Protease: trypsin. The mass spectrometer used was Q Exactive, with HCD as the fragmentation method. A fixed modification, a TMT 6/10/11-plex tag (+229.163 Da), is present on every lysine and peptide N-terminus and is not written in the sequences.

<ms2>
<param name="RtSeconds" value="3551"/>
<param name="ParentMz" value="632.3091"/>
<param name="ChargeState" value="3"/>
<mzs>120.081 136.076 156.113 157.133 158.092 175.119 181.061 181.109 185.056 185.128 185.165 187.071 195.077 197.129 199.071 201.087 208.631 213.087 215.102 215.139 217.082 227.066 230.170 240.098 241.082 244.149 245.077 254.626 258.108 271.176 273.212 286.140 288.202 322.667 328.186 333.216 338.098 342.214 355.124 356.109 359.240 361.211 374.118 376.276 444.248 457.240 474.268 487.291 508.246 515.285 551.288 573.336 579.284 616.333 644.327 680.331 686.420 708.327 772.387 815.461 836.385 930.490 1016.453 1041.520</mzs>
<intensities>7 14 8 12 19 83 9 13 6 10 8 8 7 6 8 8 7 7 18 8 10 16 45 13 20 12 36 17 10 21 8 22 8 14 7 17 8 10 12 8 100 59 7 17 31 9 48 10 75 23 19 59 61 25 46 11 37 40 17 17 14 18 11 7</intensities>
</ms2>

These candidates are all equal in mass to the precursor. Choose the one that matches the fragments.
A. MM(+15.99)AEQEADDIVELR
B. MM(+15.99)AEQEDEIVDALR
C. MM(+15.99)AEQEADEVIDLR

B
Matched b and y fragment ions: 8 for A, 13 for B and 8 for C.

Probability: 0.98
Annotation: 157.133 -> internal AL-CO, 158.092 -> y1-NH3, 175.119 -> y1, 185.128 -> internal AL, 187.071 -> internal DA, 201.087 -> internal AE, 215.102 -> internal VD, 217.082 -> internal ED-CO, 227.066 -> internal ED-H2O, 230.170 -> intact tag, 240.098 -> internal EQ-H2O, 245.077 -> internal ED, 258.108 -> internal EQ, 271.176 -> y2-NH3, 286.140 -> internal VDA, 288.202 -> y2, 328.186 -> internal IVD, 333.216 -> a1, 342.214 -> y3-NH3, 356.109 -> internal EDE-H2O, 359.240 -> y3, 361.211 -> b1, 374.118 -> internal EDE, 444.248 -> b2-CH4SO, 457.240 -> y4-NH3, 474.268 -> y4, 508.246 -> b2, 515.285 -> b3-CH4SO, 551.288 -> a3, 573.336 -> y5, 579.284 -> b3, 644.327 -> b4-CH4SO, 680.331 -> a4, 686.420 -> y6, 708.327 -> b4, 772.387 -> b5-CH4SO, 815.461 -> y7, 836.385 -> b5, 930.490 -> y8, 1016.453 -> b7-CH4SO, 1041.520 -> y9-H2O